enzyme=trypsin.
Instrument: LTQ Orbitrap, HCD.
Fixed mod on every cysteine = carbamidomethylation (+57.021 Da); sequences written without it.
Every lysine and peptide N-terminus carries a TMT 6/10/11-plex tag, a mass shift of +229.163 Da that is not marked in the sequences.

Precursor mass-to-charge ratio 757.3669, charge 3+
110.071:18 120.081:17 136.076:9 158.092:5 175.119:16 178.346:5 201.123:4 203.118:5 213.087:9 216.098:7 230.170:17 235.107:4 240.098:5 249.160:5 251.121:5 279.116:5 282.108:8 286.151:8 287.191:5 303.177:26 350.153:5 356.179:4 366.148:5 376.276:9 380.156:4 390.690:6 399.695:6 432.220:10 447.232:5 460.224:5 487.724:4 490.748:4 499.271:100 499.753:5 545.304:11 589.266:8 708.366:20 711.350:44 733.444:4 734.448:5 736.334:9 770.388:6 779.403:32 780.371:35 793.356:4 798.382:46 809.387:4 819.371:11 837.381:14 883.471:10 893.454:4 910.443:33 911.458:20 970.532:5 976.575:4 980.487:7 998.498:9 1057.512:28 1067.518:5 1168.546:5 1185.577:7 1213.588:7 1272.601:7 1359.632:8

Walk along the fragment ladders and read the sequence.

Precursor: m/z 757.3669; charge: 3+; neutral mass: 2269.079 Da.

Beginning at water plus a proton (19.018), read the y ions from the C-terminus:
y1 175.119: +156.101 = R
y2 303.177: +128.058 = Q
y3 432.220: +129.043 = E
y4 545.304: +113.084 = L/I
y5 708.366: +163.062 = Y
y6 779.403: +71.037 = A
y7 910.443: +131.040 = M
y8 1057.512: +147.069 = F
y9 1185.577: +128.065 = Q
y10 1272.601: +87.024 = S
y11 1359.632: +87.031 = S
Mass difference, last y ion to MH+: 910.45 = a stretch that the mass alone does not identify

b ladder (N-terminus first), start = proton (1.007):
b1 287.191: +286.184 = G with the terminal +229.16
b3 499.271: +212.080 = tentatively D + P, order unknown
b5 711.350: +212.079 = tentatively D + P, order unknown
b6 798.382: +87.032 = S
b7 911.458: +113.076 = L/I
b8 998.498: +87.040 = S
b10 1213.588: +215.090 = tentatively N + T, or Q + S, order unknown

These steps get as far as G[gap 212.080][gap 212.079]SLSSQFMAYLEQR, leaving the gaps open. I and L are not distinguished.

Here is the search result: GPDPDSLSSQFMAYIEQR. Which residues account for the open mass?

PD accounts for the 212.080 gap (calc. 212.080).
PD accounts for the 212.079 gap (calc. 212.080).
The peptide's calculated mass is 2269.089 Da.

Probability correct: 99%
Identified fragments: 175.119 [y1 +R]; 303.177 [y2 +Q]; 432.220 [y3 +E]; 545.304 [y4 +I]; 708.366 [y5 +Y]; 779.403 [y6 +A]; 910.443 [y7 +M]; 1057.512 [y8 +F]; 1185.577 [y9 +Q]; 1272.601 [y10 +S]; 1359.632 [y11 +S]; 780.371 [y13 2+ +SL]; 287.191 [b1 +G]; 499.271 [b3 +PD]; 711.350 [b5 +PD]; 798.382 [b6 +S]; 911.458 [b7 +L]; 998.498 [b8 +S]; 1213.588 [b10 +SQ]; 158.092 [y1-NH3]; 286.151 [y2-NH3]; 1168.546 [y9-NH3]; 893.454 [b7-H2O]; 980.487 [b8-H2O]; 1067.518 [b9-H2O]; 770.388 [a6]; 883.471 [a7]; 201.123 [internal-SL]; 213.087 [internal-PD]; 216.098 [internal-SQ]; 235.107 [internal-AY]; 251.121 [internal-FM-CO]; 279.116 [internal-FM]; 350.153 [internal-FMA]; 366.148 [internal-MAY]; 120.081 [imm F]; 136.076 [imm Y]; 230.170 [whole tag]